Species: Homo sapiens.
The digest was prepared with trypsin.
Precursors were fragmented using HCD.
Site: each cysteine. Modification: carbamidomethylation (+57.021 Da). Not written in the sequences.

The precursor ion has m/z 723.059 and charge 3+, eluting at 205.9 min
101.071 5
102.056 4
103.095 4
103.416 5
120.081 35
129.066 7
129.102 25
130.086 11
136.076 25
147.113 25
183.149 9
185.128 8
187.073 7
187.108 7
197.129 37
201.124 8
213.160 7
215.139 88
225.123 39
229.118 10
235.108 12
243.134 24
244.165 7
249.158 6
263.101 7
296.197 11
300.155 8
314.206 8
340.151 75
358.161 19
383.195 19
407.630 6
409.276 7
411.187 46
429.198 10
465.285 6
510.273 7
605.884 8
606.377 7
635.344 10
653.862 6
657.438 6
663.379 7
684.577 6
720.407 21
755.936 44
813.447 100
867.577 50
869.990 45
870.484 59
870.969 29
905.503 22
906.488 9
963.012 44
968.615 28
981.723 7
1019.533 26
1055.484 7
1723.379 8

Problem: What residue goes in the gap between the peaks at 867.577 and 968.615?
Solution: The spacing of 101.038 matches threonine (T), whose residue mass is 101.048.

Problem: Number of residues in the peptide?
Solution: Number of residues: 20.

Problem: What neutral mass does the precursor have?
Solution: 2166.155 Da, i.e. (m/z − 1.00728) × 3.

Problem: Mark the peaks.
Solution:
| m/z | ion |
|---|---|
| 147.11 | y1 +K |
| 657.44 | y6 |
| 867.58 | y8 +PL |
| 968.62 | y9 +T |
| 605.88 | y11++ +EL |
| 720.41 | y13++ +ND |
| 755.94 | y14++ +A |
| 813.45 | y15++ +D |
| 869.99 | y16++ +L |
| 905.50 | y17++ +A |
| 963.01 | y18++ +D |
| 243.13 | b2 +EL |
| 358.16 | b3 +D |
| 429.20 | b4 +A |
| 129.10 | y1-H2O |
| 130.09 | y1-NH3 |
| 201.12 | y2-NH3 |
| 314.21 | y3-NH3 |
| 225.12 | b2-H2O |
| 340.15 | b3-H2O |
| 411.19 | b4-H2O |
| 102.06 | a1 |
| 215.14 | a2 |
| 185.13 | AL internal |
| 187.07 | DA internal |
| 229.12 | LD internal |
| 300.16 | LDA internal |

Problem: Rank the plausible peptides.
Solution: ELDALDANDELTPLGRILAK
Confidence in the match: 99%
Competing matches: none

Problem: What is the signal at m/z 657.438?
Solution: The signal at m/z 657.438 corresponds to y6, namely the last 6 residues (GRILAK), charge 1+.